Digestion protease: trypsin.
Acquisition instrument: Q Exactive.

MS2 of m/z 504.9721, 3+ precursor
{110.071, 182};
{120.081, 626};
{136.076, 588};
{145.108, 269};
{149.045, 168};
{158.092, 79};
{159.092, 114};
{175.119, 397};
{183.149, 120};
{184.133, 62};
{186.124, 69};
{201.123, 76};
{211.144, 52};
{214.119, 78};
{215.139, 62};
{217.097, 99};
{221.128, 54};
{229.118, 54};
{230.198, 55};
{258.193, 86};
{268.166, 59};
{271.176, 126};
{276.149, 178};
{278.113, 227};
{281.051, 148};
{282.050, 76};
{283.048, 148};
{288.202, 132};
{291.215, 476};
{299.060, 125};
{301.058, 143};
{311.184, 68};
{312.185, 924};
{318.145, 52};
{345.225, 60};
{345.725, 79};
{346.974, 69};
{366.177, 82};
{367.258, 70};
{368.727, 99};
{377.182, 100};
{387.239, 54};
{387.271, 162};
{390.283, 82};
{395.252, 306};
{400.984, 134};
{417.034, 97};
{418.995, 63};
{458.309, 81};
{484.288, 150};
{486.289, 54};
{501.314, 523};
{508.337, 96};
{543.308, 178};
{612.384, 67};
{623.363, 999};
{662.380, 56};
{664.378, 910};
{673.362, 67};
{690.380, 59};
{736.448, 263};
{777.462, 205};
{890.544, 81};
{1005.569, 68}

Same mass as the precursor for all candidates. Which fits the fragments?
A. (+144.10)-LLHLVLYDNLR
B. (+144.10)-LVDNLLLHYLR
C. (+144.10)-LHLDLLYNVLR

C, peptide (+144.10)-LHLDLLYNVLR. b and y ions matched in the spectrum: 5 for A, 3 for B and 15 for C.

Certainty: firm, 99%
Peak identities: 175.119: y1+, 288.202: y2+, 387.271: y3+, 501.314: y4+, 664.378: y5+, 777.462: y6+, 890.544: y7+, 1005.569: y8+, 258.193: b1+, 395.252: b2+, 508.337: b3+, 623.363: b4+, 312.185: b4++, 736.448: b5+, 368.727: b5++, 158.092: y1-NH3+, 271.176: y2-NH3+, 484.288: y4-NH3+, 230.198: a1+, 367.258: a2+, 186.124: internal NV-CO, 201.123: internal LD-CO, 214.119: internal NV, 229.118: internal LD, 278.113: internal YN, 366.177: internal HLD, 377.182: internal YNV, 110.071: Imm-H, 136.076: Imm-Y, 145.108: whole tag